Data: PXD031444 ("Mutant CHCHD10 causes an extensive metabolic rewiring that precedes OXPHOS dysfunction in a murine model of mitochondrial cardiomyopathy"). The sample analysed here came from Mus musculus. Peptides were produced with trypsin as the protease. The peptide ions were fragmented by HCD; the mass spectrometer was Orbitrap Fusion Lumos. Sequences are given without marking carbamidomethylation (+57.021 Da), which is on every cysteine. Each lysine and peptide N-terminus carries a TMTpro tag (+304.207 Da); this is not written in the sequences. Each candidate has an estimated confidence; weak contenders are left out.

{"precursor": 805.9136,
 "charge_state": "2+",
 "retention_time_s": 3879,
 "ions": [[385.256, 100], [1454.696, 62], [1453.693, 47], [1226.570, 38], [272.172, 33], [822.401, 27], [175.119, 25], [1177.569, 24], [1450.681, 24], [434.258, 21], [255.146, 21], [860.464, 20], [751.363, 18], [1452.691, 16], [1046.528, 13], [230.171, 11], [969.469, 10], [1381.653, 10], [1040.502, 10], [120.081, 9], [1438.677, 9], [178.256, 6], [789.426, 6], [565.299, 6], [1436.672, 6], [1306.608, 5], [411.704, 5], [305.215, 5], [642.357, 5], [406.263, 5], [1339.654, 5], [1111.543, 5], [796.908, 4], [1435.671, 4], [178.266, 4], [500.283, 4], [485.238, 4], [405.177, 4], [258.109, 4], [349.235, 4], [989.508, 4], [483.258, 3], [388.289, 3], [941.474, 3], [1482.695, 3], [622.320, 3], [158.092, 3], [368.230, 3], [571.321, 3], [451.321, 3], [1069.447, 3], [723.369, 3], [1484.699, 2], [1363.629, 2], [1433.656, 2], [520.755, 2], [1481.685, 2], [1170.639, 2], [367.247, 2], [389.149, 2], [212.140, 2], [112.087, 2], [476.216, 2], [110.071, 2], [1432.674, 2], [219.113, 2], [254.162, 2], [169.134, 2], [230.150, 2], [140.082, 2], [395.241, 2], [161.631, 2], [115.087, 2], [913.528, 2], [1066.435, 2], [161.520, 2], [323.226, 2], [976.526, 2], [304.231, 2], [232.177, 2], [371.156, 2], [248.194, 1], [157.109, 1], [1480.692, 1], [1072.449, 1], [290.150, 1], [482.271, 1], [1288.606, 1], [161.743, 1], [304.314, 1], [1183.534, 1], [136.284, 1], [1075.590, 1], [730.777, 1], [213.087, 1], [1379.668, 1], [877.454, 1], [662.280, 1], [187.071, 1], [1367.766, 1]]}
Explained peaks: 112.087 imm(R-NH3), 120.081 imm(F), 157.109 y1-H2O, 158.092 y1-NH3, 175.119 y1, 187.071 internal-GE, 219.113 internal-AF, 254.162 y2-H2O, 255.146 y2-NH3, 258.109 internal-GEA, 272.172 y2, 290.150 internal-AFA, 305.215 whole tag, 367.247 y3-H2O, 368.230 y3-NH3, 385.256 y3, 389.149 internal-MGEA, 405.177 internal-GEAF, 406.263 a1, 434.258 b1, 482.271 y4-H2O, 483.258 y4-NH3, 500.283 y4, 565.299 b2, 571.321 y5, 622.320 b3, 642.357 y6, 723.369 a4, 751.363 b4, 789.426 y7, 796.908 p-H2O²⁺, 822.401 b5, 860.464 y8, 941.474 a6, 969.469 b6, 989.508 y9, 1040.502 b7, 1046.528 y10, 1111.543 b8, 1177.569 y11, 1226.570 b9, 1339.654 b10
Peptide: EMGEAFAADIPR 99%
Modifications: only the fixed ones
Bonds covered: 11 of 11
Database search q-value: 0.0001